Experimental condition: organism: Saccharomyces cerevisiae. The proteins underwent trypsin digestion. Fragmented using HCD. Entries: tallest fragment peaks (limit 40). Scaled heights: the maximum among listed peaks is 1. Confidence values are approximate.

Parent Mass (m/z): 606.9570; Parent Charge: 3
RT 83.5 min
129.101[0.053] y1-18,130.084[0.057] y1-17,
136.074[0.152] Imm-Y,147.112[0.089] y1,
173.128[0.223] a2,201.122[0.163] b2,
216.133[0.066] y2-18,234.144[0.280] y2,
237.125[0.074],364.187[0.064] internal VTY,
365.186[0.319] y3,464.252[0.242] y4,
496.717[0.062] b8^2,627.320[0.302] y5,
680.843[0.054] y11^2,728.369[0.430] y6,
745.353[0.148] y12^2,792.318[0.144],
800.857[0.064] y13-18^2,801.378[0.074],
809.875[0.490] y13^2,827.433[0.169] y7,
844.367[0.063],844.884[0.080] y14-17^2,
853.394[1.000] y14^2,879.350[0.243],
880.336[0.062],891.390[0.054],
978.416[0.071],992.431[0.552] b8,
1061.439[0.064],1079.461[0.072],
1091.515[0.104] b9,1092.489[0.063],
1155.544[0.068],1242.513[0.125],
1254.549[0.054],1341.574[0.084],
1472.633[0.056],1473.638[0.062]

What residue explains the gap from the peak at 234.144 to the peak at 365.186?
The gap amounts to 131.042; the matching residue is methionine (M) at residue mass 131.040.

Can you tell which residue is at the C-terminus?
Lysine (K)

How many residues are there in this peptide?
15 residues long.

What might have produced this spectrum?
LSEERDFDVTYVMSK [confident, 99%]

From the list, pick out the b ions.
b2, b8 and b9.

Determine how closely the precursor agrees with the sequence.
Since the calculated m/z is 606.9575, the error works out to -0.8 ppm.

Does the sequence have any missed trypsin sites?
Yes, 1: after R5.

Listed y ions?
y1, y2, y3, y4, y5, y6, y7, y11, y12, y13 and y14.